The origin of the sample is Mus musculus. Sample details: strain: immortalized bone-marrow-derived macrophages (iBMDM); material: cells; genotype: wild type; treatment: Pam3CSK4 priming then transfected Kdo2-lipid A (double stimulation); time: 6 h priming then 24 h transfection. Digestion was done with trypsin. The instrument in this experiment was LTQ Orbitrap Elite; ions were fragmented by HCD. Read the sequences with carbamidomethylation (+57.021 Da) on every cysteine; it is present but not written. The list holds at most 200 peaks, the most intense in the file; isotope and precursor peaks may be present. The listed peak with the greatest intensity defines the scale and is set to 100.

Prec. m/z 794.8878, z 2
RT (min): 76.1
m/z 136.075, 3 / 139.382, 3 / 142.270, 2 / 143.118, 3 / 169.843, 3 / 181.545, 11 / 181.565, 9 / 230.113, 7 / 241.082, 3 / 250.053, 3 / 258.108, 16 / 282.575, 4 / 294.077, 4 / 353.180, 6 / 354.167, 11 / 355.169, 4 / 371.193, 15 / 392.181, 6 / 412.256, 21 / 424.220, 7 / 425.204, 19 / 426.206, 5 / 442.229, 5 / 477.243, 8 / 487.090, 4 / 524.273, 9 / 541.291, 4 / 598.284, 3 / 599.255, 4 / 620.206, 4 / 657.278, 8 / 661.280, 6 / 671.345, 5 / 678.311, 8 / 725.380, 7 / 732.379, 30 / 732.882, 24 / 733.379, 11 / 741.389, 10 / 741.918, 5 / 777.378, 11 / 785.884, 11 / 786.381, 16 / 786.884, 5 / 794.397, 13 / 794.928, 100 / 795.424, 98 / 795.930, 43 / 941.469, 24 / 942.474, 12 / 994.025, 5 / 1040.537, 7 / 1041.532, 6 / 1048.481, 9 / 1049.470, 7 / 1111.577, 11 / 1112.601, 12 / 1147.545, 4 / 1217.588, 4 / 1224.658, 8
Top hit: QELAVFCSP(ox)EPPAK
Confidence in the match: tentative, 50%
Could also be: something else (tentative, 50%)
Precursor neutral mass: 1587.761 Da
Assigned peaks: 412.256 y4 | 425.204 b4-NH3 | 258.108 b2 | 786.381 precursor-NH3²⁺ | 371.193 b3 | 354.167 b3-NH3 | 785.884 precursor-H2O²⁺ | 524.273 b5-NH3 | 1048.481 b9 | 424.220 b4-H2O | 230.113 a2 | 353.180 b3-H2O | 426.206 b4-NH3 isotope | 786.884 precursor-NH3²⁺ isotope | 442.229 b4 | 671.345 b6-NH3 | 1147.545 y10 | 355.169 b3-NH3 isotope | 241.082 b2-NH3